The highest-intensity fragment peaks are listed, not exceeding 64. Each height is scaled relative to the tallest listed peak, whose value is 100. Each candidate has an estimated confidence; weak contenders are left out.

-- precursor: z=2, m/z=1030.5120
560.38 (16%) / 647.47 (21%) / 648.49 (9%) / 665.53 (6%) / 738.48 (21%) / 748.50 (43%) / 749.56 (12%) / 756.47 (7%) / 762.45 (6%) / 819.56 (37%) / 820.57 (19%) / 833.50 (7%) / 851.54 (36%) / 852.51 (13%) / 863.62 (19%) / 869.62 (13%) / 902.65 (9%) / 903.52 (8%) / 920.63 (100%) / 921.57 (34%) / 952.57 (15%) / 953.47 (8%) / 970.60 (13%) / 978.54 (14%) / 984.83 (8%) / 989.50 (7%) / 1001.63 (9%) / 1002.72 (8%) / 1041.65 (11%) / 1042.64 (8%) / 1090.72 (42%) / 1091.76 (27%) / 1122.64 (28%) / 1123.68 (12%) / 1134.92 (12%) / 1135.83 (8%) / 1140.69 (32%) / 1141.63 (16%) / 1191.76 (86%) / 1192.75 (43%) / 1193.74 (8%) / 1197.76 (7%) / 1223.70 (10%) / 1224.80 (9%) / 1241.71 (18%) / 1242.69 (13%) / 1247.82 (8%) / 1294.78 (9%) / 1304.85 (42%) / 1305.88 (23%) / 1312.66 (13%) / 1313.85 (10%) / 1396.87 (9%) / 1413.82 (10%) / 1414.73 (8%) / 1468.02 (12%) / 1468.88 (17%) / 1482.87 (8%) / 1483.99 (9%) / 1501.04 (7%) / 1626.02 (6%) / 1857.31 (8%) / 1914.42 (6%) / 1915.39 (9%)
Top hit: GEFTGTYITAVTATSNE(+57.02)IK 65%
Neutral mass: 2059.009 Da
Peak assignments:
y4	560.38
y5	647.47
y5 M+1	648.49
b7-H2O	738.48
y6	748.50
y6 M+1	749.56
b7	756.47
y7	819.56
y7 M+1	820.57
b8-H2O	851.54
b8-H2O M+1	852.51
b8	869.62
y8-H2O	902.65
y8	920.63
y8 M+1	921.57
b9-H2O	952.57
b9-H2O M+1	953.47
b9	970.60
y9-H2O	1001.63
b10	1041.65
b10 M+1	1042.64
y10	1090.72
y10 M+1	1091.76
b11-H2O	1122.64
b11-H2O M+1	1123.68
b11	1140.69
b11 M+1	1141.63
y11	1191.76
y11 M+1	1192.75
b12-H2O	1223.70
b12-H2O M+1	1224.80
b12	1241.71
b12 M+1	1242.69
b13-H2O	1294.78
y12	1304.85
y12 M+1	1305.88
b13	1312.66
b13 M+1	1313.85
b14	1413.82
b14 M+1	1414.73
y13	1468.02
b15-H2O	1482.87
b15-H2O M+1	1483.99
b15	1501.04
y15	1626.02

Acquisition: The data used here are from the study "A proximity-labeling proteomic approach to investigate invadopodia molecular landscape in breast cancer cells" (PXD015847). The sample analysed here came from Homo sapiens. Proteolysis: trypsin. Instrument: LTQ Orbitrap Velos. Fragment tolerance: 0.5 m/z.